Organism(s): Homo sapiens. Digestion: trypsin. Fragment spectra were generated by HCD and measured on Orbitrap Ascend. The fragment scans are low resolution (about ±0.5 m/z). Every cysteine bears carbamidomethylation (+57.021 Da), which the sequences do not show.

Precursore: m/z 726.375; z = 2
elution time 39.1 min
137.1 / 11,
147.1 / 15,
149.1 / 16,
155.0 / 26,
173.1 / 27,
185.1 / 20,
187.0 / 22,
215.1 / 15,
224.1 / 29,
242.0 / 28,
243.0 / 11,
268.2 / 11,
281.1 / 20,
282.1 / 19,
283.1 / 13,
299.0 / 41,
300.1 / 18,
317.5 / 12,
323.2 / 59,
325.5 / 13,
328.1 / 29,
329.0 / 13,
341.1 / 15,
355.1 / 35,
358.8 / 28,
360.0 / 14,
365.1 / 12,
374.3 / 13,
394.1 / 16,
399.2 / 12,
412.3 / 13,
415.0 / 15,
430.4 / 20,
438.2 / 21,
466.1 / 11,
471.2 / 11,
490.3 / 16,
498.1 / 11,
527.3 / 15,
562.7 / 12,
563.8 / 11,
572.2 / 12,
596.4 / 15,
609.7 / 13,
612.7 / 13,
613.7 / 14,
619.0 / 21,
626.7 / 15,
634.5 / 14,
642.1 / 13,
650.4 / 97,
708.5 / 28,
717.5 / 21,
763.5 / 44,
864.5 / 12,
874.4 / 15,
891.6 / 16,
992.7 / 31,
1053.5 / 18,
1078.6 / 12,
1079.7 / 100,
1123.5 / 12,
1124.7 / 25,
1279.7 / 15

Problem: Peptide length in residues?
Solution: Residues: 14.

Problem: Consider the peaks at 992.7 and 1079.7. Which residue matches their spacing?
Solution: Measured gap 87.0 versus residue mass 87.0: a match to serine (S).

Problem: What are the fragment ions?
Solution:
323.2,y3 +PAK[+8.0142]
438.2,y4 +D
650.4,y6 +PD
763.5,y7 +L
891.6,y8 +Q
992.7,y9 +T
1079.7,y10 +S
1279.7,y12 +SI
173.1,b2 +AT
137.1,y1-H2O
242.0,b3-H2O
355.1,b4-H2O
155.0,y1 or b2-H2O
717.5,prec-H2O 2+

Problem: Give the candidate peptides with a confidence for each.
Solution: ATSISTQLPDDPAK[+8.0142], probability 0.99

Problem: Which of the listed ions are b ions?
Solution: b2.